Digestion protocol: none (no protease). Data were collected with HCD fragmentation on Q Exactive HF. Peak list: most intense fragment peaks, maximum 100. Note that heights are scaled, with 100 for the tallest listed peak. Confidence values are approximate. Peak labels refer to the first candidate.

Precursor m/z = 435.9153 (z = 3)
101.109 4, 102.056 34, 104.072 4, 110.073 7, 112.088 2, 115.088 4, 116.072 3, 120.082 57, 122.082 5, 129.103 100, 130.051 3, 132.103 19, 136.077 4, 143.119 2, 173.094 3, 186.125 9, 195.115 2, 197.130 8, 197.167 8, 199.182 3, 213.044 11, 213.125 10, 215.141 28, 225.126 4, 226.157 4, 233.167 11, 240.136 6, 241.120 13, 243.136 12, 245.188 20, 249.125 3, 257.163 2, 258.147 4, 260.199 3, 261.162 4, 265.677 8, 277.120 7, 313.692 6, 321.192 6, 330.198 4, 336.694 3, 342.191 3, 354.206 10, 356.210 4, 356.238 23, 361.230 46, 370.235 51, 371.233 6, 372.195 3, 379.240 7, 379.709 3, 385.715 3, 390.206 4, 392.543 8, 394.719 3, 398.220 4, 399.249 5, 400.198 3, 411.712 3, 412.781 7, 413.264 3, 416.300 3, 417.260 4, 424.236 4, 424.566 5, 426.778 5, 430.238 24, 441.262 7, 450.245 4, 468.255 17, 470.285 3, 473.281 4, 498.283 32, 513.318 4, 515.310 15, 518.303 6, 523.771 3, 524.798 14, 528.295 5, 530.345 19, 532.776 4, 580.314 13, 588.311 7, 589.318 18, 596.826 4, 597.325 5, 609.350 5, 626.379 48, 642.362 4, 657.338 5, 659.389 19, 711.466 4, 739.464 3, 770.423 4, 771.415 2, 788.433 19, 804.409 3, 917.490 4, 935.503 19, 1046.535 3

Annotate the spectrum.
m/z 120.082: imm F
m/z 102.056: imm E
m/z 430.238: precursor-17(3+)
m/z 530.345: y4
m/z 935.503: y7
m/z 659.389: y5
m/z 132.103: y1
m/z 788.433: y6
m/z 589.318: y9(2+)
m/z 468.255: y7(2+)
m/z 524.798: y8(2+)
m/z 580.314: y9-18(2+)
m/z 241.120: b2-17
m/z 354.206: b3-17
m/z 265.677: y4(2+)
m/z 518.303: b4
m/z 321.192: y5-18(2+)
m/z 371.233: b3
m/z 240.136: b2-18
m/z 528.295: internal-ENRK
m/z 399.249: internal-NRK
m/z 101.109: a1
m/z 330.198: y5(2+)
m/z 258.147: b2
m/z 390.206: internal-ELF
m/z 770.423: y6-18
m/z 917.490: y7-18
m/z 513.318: y4-17
m/z 642.362: y5-17
m/z 523.771: b8(2+)
m/z 260.199: y2
m/z 385.715: y6-18(2+)
m/z 416.300: y3
m/z 394.719: y6(2+)
m/z 400.198: internal-ENR
m/z 372.195: internal-ELF-18
m/z 1046.535: b8
m/z 771.415: y6-18 isotope
m/z 257.163: y4-17(2+)
m/z 112.088: imm R-17

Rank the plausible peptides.
1) KELFEENRKL [0.99]

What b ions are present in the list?
b2, b3, b4 and b8.

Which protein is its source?
Protein TASOR (TASOR, Q9UK61), residues 620 to 629.

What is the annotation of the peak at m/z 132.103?
That's y1 at m/z 132.103, in other words the last residue (L), charge 1+.

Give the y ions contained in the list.
y1, y2, y3, y4, y5, y6, y7, y8 and y9.